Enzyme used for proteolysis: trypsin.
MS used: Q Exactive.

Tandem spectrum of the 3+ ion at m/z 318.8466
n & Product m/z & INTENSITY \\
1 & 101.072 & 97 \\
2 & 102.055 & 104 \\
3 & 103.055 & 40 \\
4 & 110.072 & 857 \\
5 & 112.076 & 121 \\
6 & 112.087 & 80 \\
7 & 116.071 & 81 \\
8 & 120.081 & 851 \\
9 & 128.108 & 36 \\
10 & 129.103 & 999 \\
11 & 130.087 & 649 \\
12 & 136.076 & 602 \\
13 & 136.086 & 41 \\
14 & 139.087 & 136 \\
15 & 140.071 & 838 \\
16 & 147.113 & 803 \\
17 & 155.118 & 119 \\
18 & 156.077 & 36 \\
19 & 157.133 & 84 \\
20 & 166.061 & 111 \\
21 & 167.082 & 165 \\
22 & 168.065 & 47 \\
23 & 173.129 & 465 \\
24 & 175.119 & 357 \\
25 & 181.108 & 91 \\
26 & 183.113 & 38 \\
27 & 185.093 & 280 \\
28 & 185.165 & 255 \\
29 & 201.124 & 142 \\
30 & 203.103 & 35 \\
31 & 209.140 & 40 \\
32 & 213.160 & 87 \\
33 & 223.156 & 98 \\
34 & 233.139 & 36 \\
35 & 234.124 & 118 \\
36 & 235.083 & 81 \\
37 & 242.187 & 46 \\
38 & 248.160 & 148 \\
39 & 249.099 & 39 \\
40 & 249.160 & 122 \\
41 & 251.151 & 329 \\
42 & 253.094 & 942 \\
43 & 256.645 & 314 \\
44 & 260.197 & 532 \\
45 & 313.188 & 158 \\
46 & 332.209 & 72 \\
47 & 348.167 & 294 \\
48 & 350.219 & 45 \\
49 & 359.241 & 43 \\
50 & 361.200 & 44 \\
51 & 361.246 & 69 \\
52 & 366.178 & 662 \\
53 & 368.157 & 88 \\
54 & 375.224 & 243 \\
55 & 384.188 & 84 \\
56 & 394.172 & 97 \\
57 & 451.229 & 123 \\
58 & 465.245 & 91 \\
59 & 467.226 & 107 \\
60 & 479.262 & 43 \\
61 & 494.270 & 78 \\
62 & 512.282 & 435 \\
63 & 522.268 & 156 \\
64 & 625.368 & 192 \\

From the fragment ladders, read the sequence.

In neutral form, the 3+ precursor at m/z 318.8466 has a mass of 953.518 Da.

From the C-terminus, the y series, with water plus one proton (19.018) as its origin:
y1 147.113: +128.095 = K
y2 260.197: +113.084 = L/I
y3 375.224: +115.027 = D
y4 512.282: +137.058 = H
y5 625.368: +113.086 = L/I
From the last y ion to the whole peptide (MH+): 329.16 = a gap (residues unknown)

What the steps support is [329.16]LHDLK; they leave the rest open. L is written for L/I.

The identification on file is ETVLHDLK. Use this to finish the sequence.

329.16: ETV, 329.159 by calculation
Peptide mass: 953.518 Da (calculated).

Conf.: near certain
Peak identities:
y1: 147.113
y2: 260.197
y3: 375.224
y4: 512.282
y4++: 256.645
y5: 625.368
y5++: 313.188
y1-H2O: 129.103
y1-NH3: 130.087
y2-H2O: 242.187
y4-H2O: 494.270
a1: 102.055
a2: 203.103
internal-VLH: 350.219
internal-LHD: 366.178
internal-VLHD: 465.245
internal-LHDL: 479.262
H immonium: 110.072